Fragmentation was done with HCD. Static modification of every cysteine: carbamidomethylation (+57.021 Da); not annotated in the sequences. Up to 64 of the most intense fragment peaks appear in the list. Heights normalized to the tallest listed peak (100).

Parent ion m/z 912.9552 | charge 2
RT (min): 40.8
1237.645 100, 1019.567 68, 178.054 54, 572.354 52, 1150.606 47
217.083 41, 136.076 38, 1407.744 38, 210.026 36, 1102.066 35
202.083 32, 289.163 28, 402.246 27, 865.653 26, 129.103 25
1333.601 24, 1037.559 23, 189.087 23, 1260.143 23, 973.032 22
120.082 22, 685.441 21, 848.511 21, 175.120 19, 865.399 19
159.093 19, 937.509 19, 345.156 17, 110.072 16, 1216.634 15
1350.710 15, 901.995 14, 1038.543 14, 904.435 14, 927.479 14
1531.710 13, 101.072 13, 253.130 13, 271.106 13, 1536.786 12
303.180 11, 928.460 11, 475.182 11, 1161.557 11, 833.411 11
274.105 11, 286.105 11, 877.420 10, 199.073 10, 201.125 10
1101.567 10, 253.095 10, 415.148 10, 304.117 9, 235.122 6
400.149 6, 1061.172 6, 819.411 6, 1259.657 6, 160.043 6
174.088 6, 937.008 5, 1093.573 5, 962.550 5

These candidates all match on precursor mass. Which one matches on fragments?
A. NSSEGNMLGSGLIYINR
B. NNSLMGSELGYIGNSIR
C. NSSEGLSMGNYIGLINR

The answer is C. How many b and y ions does each candidate match? 9 for A, 1 for B and 14 for C.

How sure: 0.99
Peaks accounted for:
- immonium Y, 136.076
- a2, 174.088
- y1, 175.120
- internal-SE-CO, 189.087
- internal-SE-H2O, 199.073
- internal-LS, 201.125
- b2, 202.083
- internal-SE, 217.083
- b3-H2O, 271.106
- internal-SEG, 274.105
- internal-SSE-H2O, 286.105
- y2, 289.163
- internal-SSE, 304.117
- b4-H2O, 400.149
- y3, 402.246
- b5, 475.182
- y5, 572.354
- y6, 685.441
- y7, 848.511
- parent-NH3++, 904.435
- y8, 962.550
- y9, 1019.567
- y10, 1150.606
- y11, 1237.645
- y13, 1407.744
- y14, 1536.786